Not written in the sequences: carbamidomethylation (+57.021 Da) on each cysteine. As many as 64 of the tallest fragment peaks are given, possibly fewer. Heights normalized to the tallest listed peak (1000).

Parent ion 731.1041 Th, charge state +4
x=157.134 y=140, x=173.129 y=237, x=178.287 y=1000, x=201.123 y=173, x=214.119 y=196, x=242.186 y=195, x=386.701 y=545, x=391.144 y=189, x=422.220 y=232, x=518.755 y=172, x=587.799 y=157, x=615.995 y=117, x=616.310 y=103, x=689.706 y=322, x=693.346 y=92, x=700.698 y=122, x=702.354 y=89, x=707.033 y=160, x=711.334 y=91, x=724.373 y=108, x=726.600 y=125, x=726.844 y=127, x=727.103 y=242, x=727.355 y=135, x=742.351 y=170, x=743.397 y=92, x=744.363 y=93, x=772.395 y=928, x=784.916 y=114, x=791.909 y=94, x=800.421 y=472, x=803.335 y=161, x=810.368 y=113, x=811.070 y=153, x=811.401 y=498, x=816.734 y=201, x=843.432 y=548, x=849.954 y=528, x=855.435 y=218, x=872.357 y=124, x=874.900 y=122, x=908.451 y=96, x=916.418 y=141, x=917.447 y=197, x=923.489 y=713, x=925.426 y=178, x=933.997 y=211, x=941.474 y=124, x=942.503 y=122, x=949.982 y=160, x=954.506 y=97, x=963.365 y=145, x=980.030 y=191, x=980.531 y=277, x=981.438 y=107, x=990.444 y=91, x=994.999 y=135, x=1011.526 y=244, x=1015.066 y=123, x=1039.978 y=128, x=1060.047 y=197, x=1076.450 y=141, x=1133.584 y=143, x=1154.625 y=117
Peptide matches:
* GAHIYAEIVGYGATSDGADMVAPSGEGAVR [90%]
Mods: none; Formula: C125H193N35O44S; Calculated monoisotopic mass: 2920.3661 Da; Precursor mass error: +7.2 ppm; Protein match: 3-oxoacyl-[acyl-carrier-protein] synthase 1 (fabB, P0A953); Position in protein: 250-279; Organism: Escherichia coli; Precursor neutral mass: 2920.387 Da
Identified fragments: y8^2+ = 386.701 | y9^2+ = 422.220 | b11^2+ = 587.799 | b12^2+ = 616.310 | b14-18^2+ = 693.346 | b14^2+ = 702.354 | precursor-18^4+ = 726.600 | precursor-17^4+ = 726.844 | b7 = 742.351 | y8 = 772.395 | y17^2+ = 810.368 | y9 = 843.432 | b8 = 855.435 | y10 = 942.503 | b9 = 954.506 | b20-18^2+ = 981.438 | b20^2+ = 990.444 | b10 = 1011.526 | b21^2+ = 1039.978

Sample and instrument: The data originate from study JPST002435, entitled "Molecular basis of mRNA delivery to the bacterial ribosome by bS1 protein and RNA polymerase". Organism: Escherichia coli. Proteins were digested with trypsin. Fragmentation: HCD; instrument: Orbitrap Fusion Lumos.